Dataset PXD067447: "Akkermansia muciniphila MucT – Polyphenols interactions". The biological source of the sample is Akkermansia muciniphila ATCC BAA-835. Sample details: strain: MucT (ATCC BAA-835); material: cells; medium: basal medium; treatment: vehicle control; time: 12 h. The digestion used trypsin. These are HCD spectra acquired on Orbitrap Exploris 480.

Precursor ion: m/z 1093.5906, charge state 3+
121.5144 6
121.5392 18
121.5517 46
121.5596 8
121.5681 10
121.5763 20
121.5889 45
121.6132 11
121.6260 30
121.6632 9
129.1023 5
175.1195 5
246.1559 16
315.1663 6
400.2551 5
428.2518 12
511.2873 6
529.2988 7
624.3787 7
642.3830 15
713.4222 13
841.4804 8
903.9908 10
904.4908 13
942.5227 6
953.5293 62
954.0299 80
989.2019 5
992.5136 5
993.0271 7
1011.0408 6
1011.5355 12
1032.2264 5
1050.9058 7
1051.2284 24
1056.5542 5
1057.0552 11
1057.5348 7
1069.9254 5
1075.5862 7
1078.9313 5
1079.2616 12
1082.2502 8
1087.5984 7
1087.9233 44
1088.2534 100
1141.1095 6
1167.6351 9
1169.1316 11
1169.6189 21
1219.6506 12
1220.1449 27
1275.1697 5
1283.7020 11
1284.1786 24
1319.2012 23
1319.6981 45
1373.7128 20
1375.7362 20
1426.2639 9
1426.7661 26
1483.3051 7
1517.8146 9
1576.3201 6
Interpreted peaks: {"y1": 175.1195, "y2": 246.1559, "y11": 1167.6351, "y16++": 903.9908, "y17++": 953.5293, "y18++": 1011.0408, "y21++": 1169.1316, "y22++": 1219.6506, "y24++": 1319.2012, "y25++": 1375.7362, "y26++": 1426.2639, "b3": 315.1663, "b4": 428.2518, "b5": 529.2988, "b6": 642.3830, "b7": 713.4222, "b8": 841.4804, "b9": 942.5227, "b13": 1373.7128, "b18++": 992.5136, "b19++": 1056.5542, "y23-NH3++": 1275.1697, "b5-H2O": 511.2873, "b6-H2O": 624.3787, "a4": 400.2551, "prec-H2O+++": 1087.5984, "prec-NH3+++": 1087.9233, "y16++ isotope": 904.4908, "y17++ isotope": 954.0299, "y18++ isotope": 1011.5355, "b19++ isotope": 1057.0552, "prec-NH3+++ isotope": 1088.2534, "y22++ isotope": 1220.1449, "y24++ isotope": 1319.6981, "y26++ isotope": 1426.7661}
Top hit: KGELTLAQTGMKDVPREEKPAVGQLLNEAR (prob. 0.90)
PTMs: none | Chemical formula: C140H240N42O46S | Precursor mass error: +1.4 ppm | Intensity explained: 63% | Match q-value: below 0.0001 | Protein match: Phenylalanine--tRNA ligase alpha subunit (pheS, B2UP39) | Position in protein: 36-65 | Neutral mass: 3277.750 Da | Order not fixed by the main ion series: K1-E3, G10-K12, P15-E18, P20-E28